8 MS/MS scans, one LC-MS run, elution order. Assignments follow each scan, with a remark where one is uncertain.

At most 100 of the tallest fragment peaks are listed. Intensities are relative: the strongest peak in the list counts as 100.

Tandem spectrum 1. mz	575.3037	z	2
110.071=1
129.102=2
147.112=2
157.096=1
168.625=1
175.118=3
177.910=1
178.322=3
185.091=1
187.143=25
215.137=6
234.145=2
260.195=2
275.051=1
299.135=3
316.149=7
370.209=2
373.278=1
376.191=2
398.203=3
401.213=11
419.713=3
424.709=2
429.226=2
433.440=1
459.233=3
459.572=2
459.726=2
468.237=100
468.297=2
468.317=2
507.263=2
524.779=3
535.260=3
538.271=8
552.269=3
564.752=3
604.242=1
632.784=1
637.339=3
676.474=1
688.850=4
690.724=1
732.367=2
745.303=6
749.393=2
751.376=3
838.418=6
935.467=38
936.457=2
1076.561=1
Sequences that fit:
1) TLPSNVHPER - secure
Calculated monoisotopic mass: 1148.5938 Da; Species: Rhodotorula toruloides; Measured neutral mass: 1148.593 Da
Peak annotations:
ion	m/z
y1	175.118
y3	401.213
y4	538.271
y5	637.339
y6	751.376
y6(2+)	376.191
y7	838.418
y7(2+)	419.713
y8	935.467
y8(2+)	468.237
y9(2+)	524.779
b2	215.137
b7	749.393
y8-H2O(2+)	459.233
y8-NH3(2+)	459.726
b7-NH3	732.367
a2	187.143
internal PS-CO	157.096
internal PS	185.091
internal PSN	299.135
internal PSNV	398.203
internal PSNVH	535.260
imm. H	110.071

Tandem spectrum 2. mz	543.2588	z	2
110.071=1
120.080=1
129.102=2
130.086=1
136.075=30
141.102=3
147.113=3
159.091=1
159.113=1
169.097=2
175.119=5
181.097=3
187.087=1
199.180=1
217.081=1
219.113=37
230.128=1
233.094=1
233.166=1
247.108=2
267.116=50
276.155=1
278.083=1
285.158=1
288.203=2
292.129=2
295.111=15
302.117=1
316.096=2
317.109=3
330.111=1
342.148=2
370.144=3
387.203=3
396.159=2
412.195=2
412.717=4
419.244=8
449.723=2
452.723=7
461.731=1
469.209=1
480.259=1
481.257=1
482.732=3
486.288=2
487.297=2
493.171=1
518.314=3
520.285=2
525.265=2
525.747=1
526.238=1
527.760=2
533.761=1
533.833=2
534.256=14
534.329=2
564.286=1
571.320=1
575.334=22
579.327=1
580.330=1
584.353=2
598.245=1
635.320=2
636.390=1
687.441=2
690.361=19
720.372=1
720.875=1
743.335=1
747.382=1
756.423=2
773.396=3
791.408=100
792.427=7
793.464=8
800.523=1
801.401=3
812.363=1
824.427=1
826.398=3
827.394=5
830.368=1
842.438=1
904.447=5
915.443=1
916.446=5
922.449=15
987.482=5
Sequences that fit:
1) YMTDGVMLR - secure
Calculated monoisotopic mass: 1084.5045 Da; Measured neutral mass: 1084.503 Da
Peak annotations:
ion	m/z
y1	175.119
y2	288.203
y3	419.244
y4	518.314
y5	575.334
y6	690.361
y7	791.408
y8	922.449
y8(2+)	461.731
b2	295.111
b3	396.159
y7-H2O	773.396
y7-H2O(2+)	387.203
y8-H2O	904.447
y8-H2O(2+)	452.723
b4-H2O	493.171
a2	267.116
prec-H2O(2+)	534.256
internal TD	217.081
internal MT	233.094
imm. Y	136.075

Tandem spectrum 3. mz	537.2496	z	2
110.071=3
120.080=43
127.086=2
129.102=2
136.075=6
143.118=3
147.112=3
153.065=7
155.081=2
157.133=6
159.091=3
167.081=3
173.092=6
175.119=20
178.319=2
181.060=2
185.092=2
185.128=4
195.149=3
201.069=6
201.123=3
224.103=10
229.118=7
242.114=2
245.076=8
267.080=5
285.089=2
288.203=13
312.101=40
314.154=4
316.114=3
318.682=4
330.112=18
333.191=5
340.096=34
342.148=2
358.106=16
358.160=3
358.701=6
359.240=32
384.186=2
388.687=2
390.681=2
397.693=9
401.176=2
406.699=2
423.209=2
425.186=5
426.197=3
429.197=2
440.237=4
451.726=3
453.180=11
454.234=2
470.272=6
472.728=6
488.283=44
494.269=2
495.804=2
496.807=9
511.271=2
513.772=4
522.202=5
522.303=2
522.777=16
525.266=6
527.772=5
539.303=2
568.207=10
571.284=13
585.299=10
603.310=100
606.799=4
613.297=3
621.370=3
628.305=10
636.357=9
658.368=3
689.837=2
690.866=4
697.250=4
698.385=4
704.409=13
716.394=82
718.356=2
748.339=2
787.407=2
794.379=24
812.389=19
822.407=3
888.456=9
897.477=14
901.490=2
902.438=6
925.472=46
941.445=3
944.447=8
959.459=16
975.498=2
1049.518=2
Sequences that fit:
1) EC[Nethylmaleimide]LDEAIR - secure
Calculated monoisotopic mass: 1072.4859 Da; Measured neutral mass: 1072.485 Da
Peak annotations:
ion	m/z
y1	175.119
y2	288.203
y3	359.240
y4	488.283
y5	603.310
y6	716.394
y6(2+)	358.701
y7	944.447
y7(2+)	472.728
b2	358.106
y4-H2O	470.272
y5-H2O	585.299
y6-H2O	698.385
b2-H2O	340.096
b3-H2O	453.180
b4-H2O	568.207
b5-H2O	697.250
a2	330.112
internal AI-CO	157.133
internal AI	185.128
internal LD-CO	201.123
internal LD	229.118
internal DE	245.076
internal C[Nethylmaleimide]L-CO	314.154
internal DEA	316.114
internal C[Nethylmaleimide]L	342.148
internal LDE	358.160
internal LDEA	429.197

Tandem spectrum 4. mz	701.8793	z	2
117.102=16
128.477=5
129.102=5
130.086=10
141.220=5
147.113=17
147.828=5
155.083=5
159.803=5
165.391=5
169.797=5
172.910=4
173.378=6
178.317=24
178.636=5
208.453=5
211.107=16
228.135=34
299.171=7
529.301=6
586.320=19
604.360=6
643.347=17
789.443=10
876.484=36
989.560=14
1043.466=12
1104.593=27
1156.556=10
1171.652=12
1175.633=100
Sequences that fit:
1) VQADLSNLNSTLK - secure
Calculated monoisotopic mass: 1401.7464 Da; Measured neutral mass: 1401.744 Da
Peak annotations:
ion	m/z
y1	147.113
y7	789.443
y8	876.484
y9	989.560
y10	1104.593
y11	1175.633
b2	228.135
b3	299.171
y1-H2O	129.102
y1-NH3	130.086
y12-H2O(2+)	643.347
b2-NH3	211.107

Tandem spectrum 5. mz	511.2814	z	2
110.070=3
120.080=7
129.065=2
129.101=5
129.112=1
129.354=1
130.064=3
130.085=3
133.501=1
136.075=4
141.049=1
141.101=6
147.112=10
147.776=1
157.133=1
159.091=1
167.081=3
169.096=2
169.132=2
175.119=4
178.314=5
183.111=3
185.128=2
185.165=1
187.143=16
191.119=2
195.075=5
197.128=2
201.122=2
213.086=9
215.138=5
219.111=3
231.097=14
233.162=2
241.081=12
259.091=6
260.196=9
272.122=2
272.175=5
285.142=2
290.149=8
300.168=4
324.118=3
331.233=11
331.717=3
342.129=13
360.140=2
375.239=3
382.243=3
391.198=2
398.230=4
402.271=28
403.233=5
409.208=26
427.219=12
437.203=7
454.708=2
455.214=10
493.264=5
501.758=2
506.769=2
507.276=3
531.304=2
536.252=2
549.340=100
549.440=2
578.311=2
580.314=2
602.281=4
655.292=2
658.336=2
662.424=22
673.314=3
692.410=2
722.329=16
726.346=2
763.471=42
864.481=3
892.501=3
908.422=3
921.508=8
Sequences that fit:
1) EETIFAALK - secure
Calculated monoisotopic mass: 1020.5492 Da; Measured neutral mass: 1020.548 Da
Peak annotations:
ion	m/z
y1	147.112
y2	260.196
y3	331.233
y4	402.271
y5	549.340
y6	662.424
y6(2+)	331.717
y7	763.471
y7(2+)	382.243
y8	892.501
b2	259.091
b3	360.140
y1-H2O	129.101
y1-NH3	130.085
b2-H2O	241.081
b3-H2O	342.129
b4-H2O	455.214
b5-H2O	602.281
b6-H2O	673.314
a2	231.097
internal AL-CO	157.133
internal AL	185.128
internal TI-CO	187.143
internal FA-CO	191.119
internal TI-H2O	197.128
internal TI	215.138
internal FA	219.111
internal FAA	290.149
internal IFAA	403.233
imm. F	120.080

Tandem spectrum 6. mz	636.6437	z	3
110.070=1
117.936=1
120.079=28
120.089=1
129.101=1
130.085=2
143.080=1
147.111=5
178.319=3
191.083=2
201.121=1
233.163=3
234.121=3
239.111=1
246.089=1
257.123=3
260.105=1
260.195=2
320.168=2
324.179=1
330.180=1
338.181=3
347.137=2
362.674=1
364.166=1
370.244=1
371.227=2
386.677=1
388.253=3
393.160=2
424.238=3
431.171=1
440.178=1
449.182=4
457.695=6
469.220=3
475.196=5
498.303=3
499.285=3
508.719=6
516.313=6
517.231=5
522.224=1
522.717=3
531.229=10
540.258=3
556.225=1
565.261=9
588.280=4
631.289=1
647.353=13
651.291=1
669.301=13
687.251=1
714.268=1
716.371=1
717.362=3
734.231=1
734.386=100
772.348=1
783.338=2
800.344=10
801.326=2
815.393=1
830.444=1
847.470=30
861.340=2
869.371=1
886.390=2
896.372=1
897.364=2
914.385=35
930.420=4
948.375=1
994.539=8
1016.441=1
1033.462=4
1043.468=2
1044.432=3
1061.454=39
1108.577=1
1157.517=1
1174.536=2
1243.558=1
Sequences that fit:
1) LSHMAEMNFISMQQIK - secure
Calculated monoisotopic mass: 1906.9103 Da; Measured neutral mass: 1906.909 Da
Peak annotations:
ion	m/z
y1	147.111
y2	260.195
y3	388.253
y4	516.313
y5	647.353
y5(2+)	324.179
y6	734.386
y7	847.470
y7(2+)	424.238
y8	994.539
y9	1108.577
b2	201.121
b3	338.181
b4	469.220
b5	540.258
b6	669.301
b7	800.344
b8	914.385
b8(2+)	457.695
b9	1061.454
b9(2+)	531.229
b10	1174.536
b11(2+)	631.289
y1-H2O	129.101
y1-NH3	130.085
y3-H2O	370.244
y3-NH3	371.227
y4-H2O	498.303
y4-NH3	499.285
y6-H2O	716.371
y6-NH3	717.362
y7-NH3	830.444
b3-H2O	320.168
b6-H2O	651.291
b8-H2O	896.372
b8-NH3	897.364
b8-NH3(2+)	449.182
b9-NH3	1044.432
b9-H2O(2+)	522.224
b9-NH3(2+)	522.717
b10-NH3	1157.517
b11-H2O	1243.558
a7	772.348
a8	886.390
a9	1033.462
internal MN	246.089
internal QQ	257.123
internal MQ	260.105
internal SMQ	347.137
internal MNF	393.160
internal SMQQ	475.196
imm. H	110.070
imm. F	120.079

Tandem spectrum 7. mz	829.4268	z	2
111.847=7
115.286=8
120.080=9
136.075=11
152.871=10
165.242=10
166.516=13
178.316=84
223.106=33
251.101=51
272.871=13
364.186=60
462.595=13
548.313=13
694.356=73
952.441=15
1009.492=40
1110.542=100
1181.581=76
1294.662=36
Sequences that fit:
1) SYLLATSLDPTWYK - probable
Calculated monoisotopic mass: 1656.8399 Da; Measured neutral mass: 1656.839 Da
Peak annotations:
ion	m/z
y5	694.356
y8	1009.492
y9	1110.542
y10	1181.581
y11	1294.662
b2	251.101
b3	364.186
b5	548.313
a2	223.106
imm. Y	136.075

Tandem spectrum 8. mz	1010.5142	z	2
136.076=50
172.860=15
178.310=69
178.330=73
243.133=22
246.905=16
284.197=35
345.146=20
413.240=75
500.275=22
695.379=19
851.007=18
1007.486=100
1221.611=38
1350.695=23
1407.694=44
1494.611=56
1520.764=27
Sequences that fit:
1) ALSEVLGETLPYDDTGALR - outside chance
2) ALSEVLGETLPYDDTGAIR - outside chance
I/L variants: identical fragment masses.
Measured neutral mass: 2019.014 Da
Peak annotations (best match):
ion	m/z
y9	1007.486
y11	1221.611
y13	1407.694
y14	1520.764
b5	500.275
imm. Y	136.076

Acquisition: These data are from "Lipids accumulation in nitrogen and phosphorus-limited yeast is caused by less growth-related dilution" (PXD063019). Species in the dataset: Yarrowia lipolytica and Rhodotorula toruloides. Experimental condition: strain: IFO0880; material: cells; method: label-free data-dependent acquisition, Orbitrap Fusion Lumos. Peptides were produced with trypsin as the protease. Fragmentation = HCD.